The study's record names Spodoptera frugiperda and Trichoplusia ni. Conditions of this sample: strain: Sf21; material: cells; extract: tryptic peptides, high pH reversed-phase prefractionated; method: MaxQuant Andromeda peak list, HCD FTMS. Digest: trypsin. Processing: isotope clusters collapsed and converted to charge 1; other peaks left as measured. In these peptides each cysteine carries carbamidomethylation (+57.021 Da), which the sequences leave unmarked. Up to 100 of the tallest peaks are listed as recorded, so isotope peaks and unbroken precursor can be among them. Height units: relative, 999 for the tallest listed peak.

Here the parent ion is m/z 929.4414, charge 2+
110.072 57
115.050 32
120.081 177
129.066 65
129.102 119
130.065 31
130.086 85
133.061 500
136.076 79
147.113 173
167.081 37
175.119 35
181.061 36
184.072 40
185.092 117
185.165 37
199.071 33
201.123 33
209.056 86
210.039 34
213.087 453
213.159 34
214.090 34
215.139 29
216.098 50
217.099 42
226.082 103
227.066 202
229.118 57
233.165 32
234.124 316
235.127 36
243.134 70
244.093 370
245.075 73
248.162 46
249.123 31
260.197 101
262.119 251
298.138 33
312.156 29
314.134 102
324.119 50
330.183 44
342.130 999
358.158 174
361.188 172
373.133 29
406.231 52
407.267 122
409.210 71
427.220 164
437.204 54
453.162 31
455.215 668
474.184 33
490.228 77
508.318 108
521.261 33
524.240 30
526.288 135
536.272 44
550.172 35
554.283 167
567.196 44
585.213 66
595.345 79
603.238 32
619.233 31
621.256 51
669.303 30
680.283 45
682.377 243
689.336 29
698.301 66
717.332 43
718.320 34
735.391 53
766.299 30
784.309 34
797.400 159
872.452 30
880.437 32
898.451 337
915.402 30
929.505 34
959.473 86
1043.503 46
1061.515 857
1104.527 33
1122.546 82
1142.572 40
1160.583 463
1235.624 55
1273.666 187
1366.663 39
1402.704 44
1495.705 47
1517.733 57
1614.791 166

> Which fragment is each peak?
y1 +K: 147.113
y2 +L: 260.197
y3 +F: 407.267
y4 +T: 508.318
y5 +S: 595.345
y6 +S: 682.377
y7 +D: 797.400
y8 +T: 898.451
y9 +Y: 1061.515
y10 +V: 1160.583
y11 +L: 1273.666
y12 +E: 1402.704
y13 +D: 1517.733
y14 +P: 1614.791
b2 +DQ: 244.093
b5 +PDE: 585.213
b6 +L: 698.301
y1-H2O: 129.102
y1-NH3: 130.086
y8-H2O: 880.437
y9-H2O: 1043.503
y10-H2O: 1142.572
b2-H2O: 226.082
b2-NH3: 227.066
b3-NH3: 324.119
b6-H2O: 680.283
a2: 216.098
internal-PD-CO: 185.092
internal-LV-CO: 185.165
internal-PD: 213.087
internal-LV: 213.159
internal-EL-CO: 215.139
internal-EL: 243.134
internal-DE: 245.075
internal-TF: 249.123
internal-PDE: 342.130
internal-DEL: 358.158
internal-PDEL: 455.215
internal-PDELV: 554.283
imm(F): 120.081
imm(Y): 136.076
internal-PD iso1: 214.090

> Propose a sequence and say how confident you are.
DQPDELVYTDSSTFLK (0.99)

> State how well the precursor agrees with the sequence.
A theoretical m/z of 929.4413 puts the error at +0.1 ppm.